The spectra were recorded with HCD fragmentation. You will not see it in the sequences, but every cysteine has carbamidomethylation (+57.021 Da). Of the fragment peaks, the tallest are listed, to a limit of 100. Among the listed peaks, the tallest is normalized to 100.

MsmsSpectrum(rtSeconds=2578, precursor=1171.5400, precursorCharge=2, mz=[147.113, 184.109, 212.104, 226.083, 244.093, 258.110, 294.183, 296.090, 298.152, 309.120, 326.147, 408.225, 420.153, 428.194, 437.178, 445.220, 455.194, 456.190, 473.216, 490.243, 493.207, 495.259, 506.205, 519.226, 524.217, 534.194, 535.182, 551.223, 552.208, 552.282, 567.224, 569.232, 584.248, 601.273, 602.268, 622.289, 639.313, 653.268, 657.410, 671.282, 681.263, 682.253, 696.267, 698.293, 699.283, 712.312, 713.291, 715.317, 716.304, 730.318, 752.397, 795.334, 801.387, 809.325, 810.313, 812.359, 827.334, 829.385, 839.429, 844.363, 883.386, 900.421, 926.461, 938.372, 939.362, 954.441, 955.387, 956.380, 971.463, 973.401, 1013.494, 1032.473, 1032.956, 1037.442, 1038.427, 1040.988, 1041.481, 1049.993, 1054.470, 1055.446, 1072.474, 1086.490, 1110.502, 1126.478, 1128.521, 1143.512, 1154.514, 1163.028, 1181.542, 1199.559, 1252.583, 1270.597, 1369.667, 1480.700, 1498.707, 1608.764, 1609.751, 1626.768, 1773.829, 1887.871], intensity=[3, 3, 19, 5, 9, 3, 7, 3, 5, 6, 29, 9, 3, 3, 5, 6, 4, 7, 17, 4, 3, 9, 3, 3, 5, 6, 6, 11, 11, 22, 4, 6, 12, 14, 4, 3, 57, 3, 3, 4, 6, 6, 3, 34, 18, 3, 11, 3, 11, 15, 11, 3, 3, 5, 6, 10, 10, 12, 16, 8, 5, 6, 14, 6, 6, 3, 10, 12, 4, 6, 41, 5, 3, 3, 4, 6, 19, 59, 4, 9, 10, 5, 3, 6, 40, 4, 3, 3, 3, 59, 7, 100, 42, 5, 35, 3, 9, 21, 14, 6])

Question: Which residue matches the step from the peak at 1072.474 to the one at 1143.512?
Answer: Gap 71.038: alanine (A), residue mass 71.037.

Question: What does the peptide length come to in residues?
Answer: It contains 22 residues.

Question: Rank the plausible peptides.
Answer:
- ENPNNFQEVAADSSSISGSNFK (confident, 99%)

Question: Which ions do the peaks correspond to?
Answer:
147.113 y(1)
184.109 internal NP-CO
212.104 internal NP
226.083 b(2)-H2O
244.093 b(2)
258.110 internal QE
294.183 y(2)
326.147 internal NPN
408.225 y(3)
437.178 b(4)-H2O
455.194 b(4)
473.216 internal PNNF
495.259 y(4)
519.226 internal NFQE
551.223 b(5)-H2O
552.208 b(5)-NH3
552.282 y(5)
569.232 b(5)
601.273 internal PNNFQ
622.289 y(6)-NH3
639.313 y(6)
698.293 b(6)-H2O
699.283 b(6)-NH3
716.304 b(6)
730.318 internal PNNFQE
752.397 y(7)
827.334 b(7)-NH3
839.429 y(8)
844.363 b(7)
926.461 y(9)
955.387 b(8)-H2O
956.380 b(8)-NH3
973.401 b(8)
1013.494 y(10)
1040.988 y(20)-H2O++
1041.481 y(20)-NH3++
1049.993 y(20)++
1054.470 b(9)-H2O
1055.446 b(9)-NH3
1072.474 b(9)
1110.502 y(11)-H2O
1126.478 b(10)-NH3
1128.521 y(11)
1143.512 b(10)
1163.028 parent-NH3++
1181.542 y(12)-H2O
1199.559 y(12)
1252.583 y(13)-H2O
1270.597 y(13)
1369.667 y(14)
1480.700 y(15)-H2O
1498.707 y(15)
1608.764 y(16)-H2O
1609.751 y(16)-NH3
1626.768 y(16)
1773.829 y(17)
1887.871 y(18)